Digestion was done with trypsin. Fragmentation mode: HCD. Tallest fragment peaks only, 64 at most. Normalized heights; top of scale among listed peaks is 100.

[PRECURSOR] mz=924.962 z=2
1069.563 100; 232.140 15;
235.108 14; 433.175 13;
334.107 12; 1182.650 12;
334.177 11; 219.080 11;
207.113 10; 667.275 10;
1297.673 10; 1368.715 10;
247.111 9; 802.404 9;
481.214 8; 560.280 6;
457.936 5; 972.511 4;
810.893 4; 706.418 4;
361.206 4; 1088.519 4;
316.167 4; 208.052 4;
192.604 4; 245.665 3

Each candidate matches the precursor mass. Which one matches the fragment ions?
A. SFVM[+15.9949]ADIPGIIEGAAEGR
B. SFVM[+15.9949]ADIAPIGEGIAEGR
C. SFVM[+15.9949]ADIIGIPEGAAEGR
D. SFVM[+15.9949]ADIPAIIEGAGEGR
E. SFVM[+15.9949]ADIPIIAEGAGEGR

The answer is A. How many b and y ions match? 12 for A, 9 for B, 10 for C, 10 for D and 10 for E.

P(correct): 99%
Peaks accounted for:
m/z 1069.563: y11
m/z 232.140: y2
m/z 235.108: b2
m/z 433.175: internal VM[+15.9949]AD
m/z 334.107: internal M[+15.9949]AD
m/z 1182.650: y12
m/z 334.177: b3
m/z 219.080: internal M[+15.9949]A
m/z 207.113: a2
m/z 667.275: b6
m/z 1297.673: y13
m/z 1368.715: y14
m/z 247.111: internal VM[+15.9949]
m/z 802.404: y8
m/z 481.214: b4
m/z 560.280: y6
m/z 972.511: y10
m/z 316.167: b3-H2O